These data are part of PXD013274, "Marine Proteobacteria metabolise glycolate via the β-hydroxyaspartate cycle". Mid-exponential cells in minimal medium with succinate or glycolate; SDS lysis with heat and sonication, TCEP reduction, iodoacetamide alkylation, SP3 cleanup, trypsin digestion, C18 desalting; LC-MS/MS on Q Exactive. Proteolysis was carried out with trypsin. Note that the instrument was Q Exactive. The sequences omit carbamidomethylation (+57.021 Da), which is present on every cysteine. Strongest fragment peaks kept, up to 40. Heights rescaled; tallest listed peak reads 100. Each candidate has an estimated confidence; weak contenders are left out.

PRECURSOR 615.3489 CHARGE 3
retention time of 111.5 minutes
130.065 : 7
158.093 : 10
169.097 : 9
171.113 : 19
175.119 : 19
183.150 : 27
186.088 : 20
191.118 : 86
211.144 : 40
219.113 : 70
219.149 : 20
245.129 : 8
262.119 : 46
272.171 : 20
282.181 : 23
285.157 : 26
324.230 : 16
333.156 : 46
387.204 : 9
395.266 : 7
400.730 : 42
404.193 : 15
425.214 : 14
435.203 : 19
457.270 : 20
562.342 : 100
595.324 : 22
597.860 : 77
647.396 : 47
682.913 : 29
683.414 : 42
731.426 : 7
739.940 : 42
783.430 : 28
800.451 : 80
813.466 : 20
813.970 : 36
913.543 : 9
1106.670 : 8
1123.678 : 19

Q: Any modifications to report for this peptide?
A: No modifications to list.

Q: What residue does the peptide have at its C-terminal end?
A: R = arginine.

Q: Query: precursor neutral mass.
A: Taking the proton mass 1.00728 off the m/z and then multiplying by 3 gives 1843.025 Da.

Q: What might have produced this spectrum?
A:
1) FAFNAVAPLLPGFARPR | 99%

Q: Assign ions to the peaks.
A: 158.093 y1-NH3; 169.097 AP internal; 171.113 AV internal; 175.119 y1; 183.150 PL-CO internal; 186.088 NA internal; 191.118 a2; 211.144 PL internal; 219.113 b2; 262.119 FN internal; 272.171 y2; 282.181 APL internal; 285.157 NAV internal; 324.230 PLL internal; 333.156 AFN internal; 395.266 APLL internal; 400.730 y7²⁺; 404.193 AFNA internal; 457.270 y8²⁺; 562.342 y10²⁺; 597.860 y11²⁺; 647.396 y12²⁺; 682.913 y13²⁺; 683.414 y13²⁺ iso1; 731.426 y14-NH3²⁺; 739.940 y14²⁺; 783.430 y7-NH3; 800.451 y7; 813.466 y15²⁺; 813.970 y15²⁺ iso1; 913.543 y8; 1123.678 y10

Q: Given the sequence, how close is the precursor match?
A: m/z (calc) = 615.3492; error = -0.5 ppm.

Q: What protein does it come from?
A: Protein-L-isoaspartate O-methyltransferase (Pden_2726, A1B5L6), residues 197 to 213.